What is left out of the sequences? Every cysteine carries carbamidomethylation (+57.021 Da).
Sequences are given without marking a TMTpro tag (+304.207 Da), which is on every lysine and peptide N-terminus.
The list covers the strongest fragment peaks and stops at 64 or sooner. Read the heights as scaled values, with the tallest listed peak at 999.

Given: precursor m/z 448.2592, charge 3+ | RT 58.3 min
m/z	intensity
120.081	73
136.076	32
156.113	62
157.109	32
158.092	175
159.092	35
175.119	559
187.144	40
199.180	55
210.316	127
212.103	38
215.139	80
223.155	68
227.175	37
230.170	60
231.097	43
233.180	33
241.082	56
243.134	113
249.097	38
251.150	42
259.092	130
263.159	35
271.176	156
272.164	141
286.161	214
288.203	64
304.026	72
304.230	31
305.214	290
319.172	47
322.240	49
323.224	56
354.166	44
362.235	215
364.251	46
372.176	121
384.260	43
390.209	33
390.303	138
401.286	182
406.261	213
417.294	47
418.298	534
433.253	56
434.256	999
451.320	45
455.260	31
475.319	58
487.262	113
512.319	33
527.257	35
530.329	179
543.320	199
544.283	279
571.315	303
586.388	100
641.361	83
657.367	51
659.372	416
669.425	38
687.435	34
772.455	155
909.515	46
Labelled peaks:
| m/z | ion |
|---|---|
| 157.109 | y1-H2O |
| 158.092 | y1-NH3 |
| 175.119 | y1 |
| 199.180 | LL-CO internal |
| 215.139 | IE-CO internal |
| 223.155 | HI-CO internal |
| 227.175 | LL internal |
| 231.097 | EE-CO internal |
| 241.082 | EE-H2O internal |
| 243.134 | IE internal |
| 251.150 | HI internal |
| 259.092 | EE internal |
| 271.176 | y2-NH3 |
| 286.161 | b2++ |
| 288.203 | y2 |
| 305.214 | intact tag |
| 354.166 | IEE-H2O internal |
| 372.176 | IEE internal |
| 384.260 | y3-NH3 |
| 401.286 | y3 |
| 406.261 | a1 |
| 434.256 | b1 |
| 455.260 | y7++ |
| 512.319 | y4-H2O |
| 530.329 | y4 |
| 543.320 | a2 |
| 571.315 | b2 |
| 641.361 | y5-H2O |
| 659.372 | y5 |
| 772.455 | y6 |
| 909.515 | y7 |
Best candidate: EHIEELLR
Conf.: very high
Could also be: -
Chemical formula: C53[13C]7H100N14[15N]2O18
Cleavages seen: 7 of 7
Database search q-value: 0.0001
Protein: COP9 signalosome complex subunit 2 (Cops2, P61203)
Protein's organism: Rattus norvegicus
Neutral mass: 1341.756 Da

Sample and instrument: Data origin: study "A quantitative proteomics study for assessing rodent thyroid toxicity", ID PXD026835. Source species: Rattus norvegicus. Sample conditions: strain: Wistar (RjHan:WI), male; material: liver; fraction: 2. Digested with trypsin. Run on Q Exactive HF, fragmented with HCD.